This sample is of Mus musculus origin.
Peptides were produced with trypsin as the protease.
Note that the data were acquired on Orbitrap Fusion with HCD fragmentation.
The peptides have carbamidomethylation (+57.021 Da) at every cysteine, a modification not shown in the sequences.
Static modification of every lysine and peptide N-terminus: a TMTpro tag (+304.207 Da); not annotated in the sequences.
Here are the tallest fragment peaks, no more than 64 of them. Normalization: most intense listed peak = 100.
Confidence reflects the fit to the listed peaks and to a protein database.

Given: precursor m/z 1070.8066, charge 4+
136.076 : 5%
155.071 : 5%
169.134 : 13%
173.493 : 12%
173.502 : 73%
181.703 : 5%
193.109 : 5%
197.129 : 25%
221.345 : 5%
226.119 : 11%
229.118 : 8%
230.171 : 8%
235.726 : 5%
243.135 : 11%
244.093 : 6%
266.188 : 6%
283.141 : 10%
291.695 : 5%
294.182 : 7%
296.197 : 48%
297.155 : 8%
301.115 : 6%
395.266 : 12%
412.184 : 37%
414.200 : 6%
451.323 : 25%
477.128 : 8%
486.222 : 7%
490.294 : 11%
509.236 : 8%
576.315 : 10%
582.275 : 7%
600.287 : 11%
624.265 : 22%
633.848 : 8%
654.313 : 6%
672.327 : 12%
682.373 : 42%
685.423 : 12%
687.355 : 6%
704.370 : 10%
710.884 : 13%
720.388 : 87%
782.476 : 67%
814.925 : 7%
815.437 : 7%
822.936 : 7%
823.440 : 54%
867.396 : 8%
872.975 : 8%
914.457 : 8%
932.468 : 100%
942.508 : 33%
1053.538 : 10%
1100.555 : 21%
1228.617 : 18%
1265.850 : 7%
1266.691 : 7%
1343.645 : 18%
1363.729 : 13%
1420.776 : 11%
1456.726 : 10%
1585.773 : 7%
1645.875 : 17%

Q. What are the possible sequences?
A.
* GQTEPDPAQDIELELDGQPVVVPQGPPVQCPSFK	confident, 99%

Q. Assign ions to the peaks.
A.
internal-PV-CO 169.134
internal-PV 197.129
internal-QP 226.119
internal-DI 229.118
internal-IE 243.135
internal-QD 244.093
internal-GQP 283.141
internal-PPV 294.182
internal-PVV 296.197
internal-PAQ 297.155
internal-DGQ 301.115
internal-PVVV 395.266
internal-DPAQ 412.184
internal-LDGQ 414.200
y1 451.323
internal-QDIE 486.222
b2 490.294
internal-PDPAQ 509.236
y7-H2O²⁺ 576.315
internal-PPVQC 582.275
internal-PDPAQD 624.265
y8²⁺ 633.848
internal-PAQDIE 654.313
y9²⁺ 682.373
y3 685.423
y10²⁺ 710.884
b4 720.388
y4 782.476
y12-NH3²⁺ 814.925
y12²⁺ 823.440
y13²⁺ 872.975
b6-H2O 914.457
b6 932.468
y5 942.508
y6-NH3 1053.538
b8 1100.555
b9 1228.617
y8 1266.691
b10 1343.645
y9 1363.729
b11 1456.726
b12 1585.773
y12 1645.875

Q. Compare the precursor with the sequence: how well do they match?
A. Since the calculated m/z is 1070.8065, the error works out to +0.1 ppm.